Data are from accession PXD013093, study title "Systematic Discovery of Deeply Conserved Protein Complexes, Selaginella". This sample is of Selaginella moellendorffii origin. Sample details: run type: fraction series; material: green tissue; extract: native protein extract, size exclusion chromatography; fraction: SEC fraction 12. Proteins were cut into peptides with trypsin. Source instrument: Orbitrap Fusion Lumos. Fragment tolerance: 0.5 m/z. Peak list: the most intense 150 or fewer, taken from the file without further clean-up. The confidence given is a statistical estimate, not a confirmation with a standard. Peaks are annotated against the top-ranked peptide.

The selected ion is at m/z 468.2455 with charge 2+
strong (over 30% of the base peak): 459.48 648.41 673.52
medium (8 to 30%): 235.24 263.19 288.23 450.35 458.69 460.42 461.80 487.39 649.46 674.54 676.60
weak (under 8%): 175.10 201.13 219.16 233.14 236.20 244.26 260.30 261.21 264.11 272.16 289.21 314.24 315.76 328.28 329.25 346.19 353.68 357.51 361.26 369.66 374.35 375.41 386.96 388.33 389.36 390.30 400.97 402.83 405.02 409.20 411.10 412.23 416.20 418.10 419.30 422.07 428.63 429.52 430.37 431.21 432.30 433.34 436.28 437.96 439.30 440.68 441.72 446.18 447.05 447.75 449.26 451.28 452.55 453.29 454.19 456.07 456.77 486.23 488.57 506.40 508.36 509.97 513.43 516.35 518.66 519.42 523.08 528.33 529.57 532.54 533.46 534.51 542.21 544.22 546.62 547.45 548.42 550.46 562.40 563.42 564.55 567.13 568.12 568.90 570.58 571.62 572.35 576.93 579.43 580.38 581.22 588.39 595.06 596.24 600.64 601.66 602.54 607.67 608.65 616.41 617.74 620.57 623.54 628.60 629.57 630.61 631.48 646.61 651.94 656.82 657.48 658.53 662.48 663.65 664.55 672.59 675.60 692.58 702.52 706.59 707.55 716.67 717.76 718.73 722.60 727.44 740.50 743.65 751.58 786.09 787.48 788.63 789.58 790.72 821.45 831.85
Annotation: 261.21 -> y2, 374.35 -> y3, 487.39 -> y4, 616.41 -> y5, 673.52 -> y6, 263.19 -> b2, 449.26 -> b4, 562.40 -> b5, 789.58 -> b7, 657.48 -> b6-H2O, 235.24 -> a2, 459.48 -> precursor-H2O^2, 375.41 -> y3 isotope, 488.57 -> y4 isotope, 563.42 -> b5 isotope, 658.53 -> b6-H2O isotope, 674.54 -> y6 isotope
Best candidate: DFGELINK
Reliability: very high, 99%
Modified residues: none
Elemental formula: C42H66N10O14
Theoretical neutral mass: 934.4760 Da
Matched intensity: 41%
Protein: Uncharacterized protein (SELMODRAFT_233951, D8SG17)
Protein's organism: Selaginella moellendorffii